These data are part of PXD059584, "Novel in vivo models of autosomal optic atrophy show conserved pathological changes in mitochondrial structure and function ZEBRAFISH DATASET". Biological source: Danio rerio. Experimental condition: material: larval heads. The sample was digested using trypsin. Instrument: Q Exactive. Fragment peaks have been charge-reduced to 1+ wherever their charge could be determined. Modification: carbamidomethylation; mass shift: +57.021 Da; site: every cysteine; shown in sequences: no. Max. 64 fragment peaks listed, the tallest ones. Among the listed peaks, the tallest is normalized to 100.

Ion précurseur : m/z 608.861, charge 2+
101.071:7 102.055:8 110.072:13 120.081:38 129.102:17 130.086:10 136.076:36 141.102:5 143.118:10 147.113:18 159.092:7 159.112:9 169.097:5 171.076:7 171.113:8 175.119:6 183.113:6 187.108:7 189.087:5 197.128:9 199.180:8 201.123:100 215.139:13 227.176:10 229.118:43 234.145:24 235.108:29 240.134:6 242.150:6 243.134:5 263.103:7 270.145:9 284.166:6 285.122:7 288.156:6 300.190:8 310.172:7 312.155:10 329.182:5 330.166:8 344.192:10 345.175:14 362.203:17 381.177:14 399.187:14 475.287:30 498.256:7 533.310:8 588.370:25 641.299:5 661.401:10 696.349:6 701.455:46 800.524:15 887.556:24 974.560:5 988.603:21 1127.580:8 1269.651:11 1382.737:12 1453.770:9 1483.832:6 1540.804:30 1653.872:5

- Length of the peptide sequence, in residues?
  11 residues in total.

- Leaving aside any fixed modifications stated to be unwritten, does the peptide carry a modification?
  None.

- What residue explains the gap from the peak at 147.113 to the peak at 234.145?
  The gap amounts to 87.032; the matching residue is serine (S) at residue mass 87.032.

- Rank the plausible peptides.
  {"DLTSVLILQSK": "99%"}

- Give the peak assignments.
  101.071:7 [imm(Q)] 102.055:8 [none] 110.072:13 [none] 120.081:38 [none] 129.102:17 [y1-H2O] 130.086:10 [y1-NH3] 136.076:36 [none] 141.102:5 [none] 143.118:10 [none] 147.113:18 [y1] 159.092:7 [none] 159.112:9 [internal-SV-CO] 169.097:5 [internal-SV-H2O] 171.076:7 [internal-TS-H2O] 171.113:8 [none] 175.119:6 [none] 183.113:6 [none] 187.108:7 [internal-SV] 189.087:5 [internal-TS] 197.128:9 [internal-LT-H2O] 199.180:8 [internal-LI-CO] 201.123:100 [a2] 215.139:13 [internal-LT] 227.176:10 [internal-LI] 229.118:43 [b2] 234.145:24 [y2] 235.108:29 [none] 240.134:6 [none] 242.150:6 [internal-LQ] 243.134:5 [none] 263.103:7 [none] 270.145:9 [internal-TSV-H2O] 284.166:6 [none] 285.122:7 [none] 288.156:6 [internal-TSV] 300.190:8 [internal-SVL] 310.172:7 [none] 312.155:10 [b3-H2O] 329.182:5 [internal-LQS] 330.166:8 [b3] 344.192:10 [y3-H2O] 345.175:14 [y3-NH3] 362.203:17 [y3] 381.177:14 [none] 399.187:14 [b4-H2O] 475.287:30 [y4] 498.256:7 [b5-H2O] 533.310:8 [none] 588.370:25 [y5] 641.299:5 [none] 661.401:10 [none] 696.349:6 [none] 701.455:46 [y6] 800.524:15 [y7] 887.556:24 [y8] 974.560:5 [none] 988.603:21 [y9] 1127.580:8 [none] 1269.651:11 [none] 1382.737:12 [none] 1453.770:9 [none] 1483.832:6 [none] 1540.804:30 [none] 1653.872:5 [none]

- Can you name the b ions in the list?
  b2 and b3.

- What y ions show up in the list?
  y1, y2, y3, y4, y5, y6, y7, y8 and y9.